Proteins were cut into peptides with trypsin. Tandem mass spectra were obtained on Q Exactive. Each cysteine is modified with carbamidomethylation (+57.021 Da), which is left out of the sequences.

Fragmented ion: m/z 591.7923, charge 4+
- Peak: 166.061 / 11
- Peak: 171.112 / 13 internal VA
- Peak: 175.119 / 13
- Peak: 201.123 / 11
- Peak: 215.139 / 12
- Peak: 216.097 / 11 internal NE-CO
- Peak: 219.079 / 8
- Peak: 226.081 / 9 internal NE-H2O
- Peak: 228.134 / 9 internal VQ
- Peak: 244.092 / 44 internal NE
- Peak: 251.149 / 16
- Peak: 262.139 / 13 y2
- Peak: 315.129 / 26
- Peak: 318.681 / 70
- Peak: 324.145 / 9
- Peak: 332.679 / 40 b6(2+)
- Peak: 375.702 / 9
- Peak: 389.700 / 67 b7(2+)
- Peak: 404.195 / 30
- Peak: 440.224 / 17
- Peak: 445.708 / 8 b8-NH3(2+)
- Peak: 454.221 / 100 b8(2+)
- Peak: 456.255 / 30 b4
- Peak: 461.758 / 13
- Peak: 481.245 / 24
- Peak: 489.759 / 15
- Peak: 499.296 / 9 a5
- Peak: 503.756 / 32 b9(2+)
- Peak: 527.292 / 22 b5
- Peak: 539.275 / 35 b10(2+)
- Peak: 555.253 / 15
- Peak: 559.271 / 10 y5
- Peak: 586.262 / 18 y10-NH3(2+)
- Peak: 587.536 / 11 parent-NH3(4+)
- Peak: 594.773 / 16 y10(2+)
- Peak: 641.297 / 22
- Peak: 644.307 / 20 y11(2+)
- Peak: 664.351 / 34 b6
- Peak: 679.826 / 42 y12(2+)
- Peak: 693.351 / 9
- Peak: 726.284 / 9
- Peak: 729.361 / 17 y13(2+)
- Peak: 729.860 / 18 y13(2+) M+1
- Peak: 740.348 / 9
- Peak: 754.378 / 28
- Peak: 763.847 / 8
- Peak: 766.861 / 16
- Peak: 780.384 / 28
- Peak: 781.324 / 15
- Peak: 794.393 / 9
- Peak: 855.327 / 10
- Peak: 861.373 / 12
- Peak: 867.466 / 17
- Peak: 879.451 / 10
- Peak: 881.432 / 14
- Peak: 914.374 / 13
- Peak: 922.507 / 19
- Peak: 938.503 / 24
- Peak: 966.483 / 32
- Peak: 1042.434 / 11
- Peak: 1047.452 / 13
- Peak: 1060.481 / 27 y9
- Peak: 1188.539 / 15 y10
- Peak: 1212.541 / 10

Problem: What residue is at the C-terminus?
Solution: Lysine [K].

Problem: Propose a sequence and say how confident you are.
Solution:
1) AIRDAHNEVAVQGQCRPEADK (0.99)
Apparently also in the isolation window: AM(ox)SVSSSSSGIR [z=2] - 175.119: y1, 219.079: b2, 693.351: y7, 780.384: y8, 879.451: y9, 966.483: y10